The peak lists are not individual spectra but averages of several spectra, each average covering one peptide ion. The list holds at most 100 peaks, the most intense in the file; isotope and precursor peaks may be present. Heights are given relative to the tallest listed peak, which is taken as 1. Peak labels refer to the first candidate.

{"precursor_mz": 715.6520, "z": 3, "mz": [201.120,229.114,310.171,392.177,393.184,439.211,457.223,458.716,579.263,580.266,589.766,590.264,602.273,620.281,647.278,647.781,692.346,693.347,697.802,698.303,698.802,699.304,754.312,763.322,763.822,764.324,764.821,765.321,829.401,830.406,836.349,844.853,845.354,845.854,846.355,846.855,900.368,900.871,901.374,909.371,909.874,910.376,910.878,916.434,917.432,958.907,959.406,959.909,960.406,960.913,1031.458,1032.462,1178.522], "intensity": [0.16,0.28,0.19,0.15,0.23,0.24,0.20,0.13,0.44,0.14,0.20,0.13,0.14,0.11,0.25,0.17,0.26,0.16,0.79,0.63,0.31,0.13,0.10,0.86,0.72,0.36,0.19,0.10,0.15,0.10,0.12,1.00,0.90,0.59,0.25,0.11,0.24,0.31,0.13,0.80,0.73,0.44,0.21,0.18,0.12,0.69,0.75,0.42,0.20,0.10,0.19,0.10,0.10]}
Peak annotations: a2 = 201.120, b2 = 229.114, b3-H2O = 310.171, int(VEY) = 392.177, y3 = 393.184, b4-H2O = 439.211, b4 = 457.223, y7²⁺ = 458.716, y4 = 579.263, y4 M+1 = 580.266, y9²⁺ = 589.766, y9²⁺ M+1 = 590.264, b5-H2O = 602.273, b5 = 620.281, y10²⁺ = 647.278, y10²⁺ M+1 = 647.781, y5 = 692.346, y5 M+1 = 693.347, y11²⁺ = 697.802, y11²⁺ M+1 = 698.303, y11²⁺ M+2 = 698.802, y11²⁺ M+3 = 699.304, y12-H2O²⁺ = 754.312, y12²⁺ = 763.322, y12²⁺ M+1 = 763.822, y12²⁺ M+2 = 764.324, y12²⁺ M+3 = 764.821, y6 = 829.401, y6 M+1 = 830.406, y13²⁺ = 844.853, y13²⁺ M+1 = 845.354, y13²⁺ M+2 = 845.854, y13²⁺ M+3 = 846.355, y14-H2O²⁺ = 900.368, y14-H2O²⁺ M+1 = 900.871, y14-H2O²⁺ M+2 = 901.374, y14²⁺ = 909.371, y14²⁺ M+1 = 909.874, y14²⁺ M+2 = 910.376, y14²⁺ M+3 = 910.878, y7 = 916.434, y7 M+1 = 917.432, y15²⁺ = 958.907, y15²⁺ M+1 = 959.406, y15²⁺ M+2 = 959.909, y15²⁺ M+3 = 960.406, y8 = 1031.458, y8 M+1 = 1032.462, y9 = 1178.522
Leading candidate: EVVEYMTDFDSHLWSMR, near certain, 99%
Calculated monoisotopic mass: 2143.9343 Da
Cleavages seen: 13 of 16
Order not fixed by the main ion series: E1-V2, S15-R17

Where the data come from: Organism(s): Zea mays. Which fragmentation method? CID.